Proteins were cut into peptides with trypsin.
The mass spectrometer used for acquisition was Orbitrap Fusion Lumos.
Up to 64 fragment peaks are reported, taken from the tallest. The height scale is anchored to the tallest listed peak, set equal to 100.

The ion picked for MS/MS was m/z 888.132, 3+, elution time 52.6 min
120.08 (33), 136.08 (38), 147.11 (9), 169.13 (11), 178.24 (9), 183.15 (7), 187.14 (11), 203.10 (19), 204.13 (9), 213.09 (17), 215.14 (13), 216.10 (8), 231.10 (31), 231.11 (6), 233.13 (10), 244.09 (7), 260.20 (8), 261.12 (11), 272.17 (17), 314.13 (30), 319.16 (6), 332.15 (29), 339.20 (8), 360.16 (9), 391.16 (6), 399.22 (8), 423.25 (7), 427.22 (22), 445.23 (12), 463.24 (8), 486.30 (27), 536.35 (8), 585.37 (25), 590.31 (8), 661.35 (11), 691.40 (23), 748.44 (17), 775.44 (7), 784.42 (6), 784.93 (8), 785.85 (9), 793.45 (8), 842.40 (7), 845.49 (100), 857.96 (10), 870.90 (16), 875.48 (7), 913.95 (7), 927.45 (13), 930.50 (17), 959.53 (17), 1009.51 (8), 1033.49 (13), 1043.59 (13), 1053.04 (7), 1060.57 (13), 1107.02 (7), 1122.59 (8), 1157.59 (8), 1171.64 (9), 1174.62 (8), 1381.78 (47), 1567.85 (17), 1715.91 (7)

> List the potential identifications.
{"TETLIENFFGEPIQLHQEYLLK": "almost certain"}

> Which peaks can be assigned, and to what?
m/z 120.08: immonium F
m/z 136.08: immonium Y
m/z 147.11: y1
m/z 187.14: y3^2+
m/z 203.10: a2
m/z 213.09: b2-H2O
m/z 215.14: int(TL)
m/z 216.10: int(EN-CO)
m/z 231.10: b2
m/z 244.09: int(EN)
m/z 260.20: y2
m/z 314.13: b3-H2O
m/z 332.15: b3
m/z 339.20: int(PIQ)
m/z 391.16: int(ENF)
m/z 427.22: b4-H2O
m/z 445.23: b4
m/z 536.35: y4
m/z 691.40: y11^2+
m/z 775.44: y6-H2O
m/z 793.45: y6
m/z 857.96: y14^2+
m/z 930.50: y7
m/z 1043.59: y8
m/z 1053.04: y17^2+
m/z 1171.64: y9
m/z 1381.78: y11
m/z 1567.85: y13
Likely also present: LM[+15.9949]GMGIFC[+57.0215]HELGHALGLPDFYNTNPYVTLPR (4+), giving y2 272.17, y4 486.30, y5 585.37, y6 748.44, y7 845.49, y8 959.53, y9 1060.57, y10 1174.62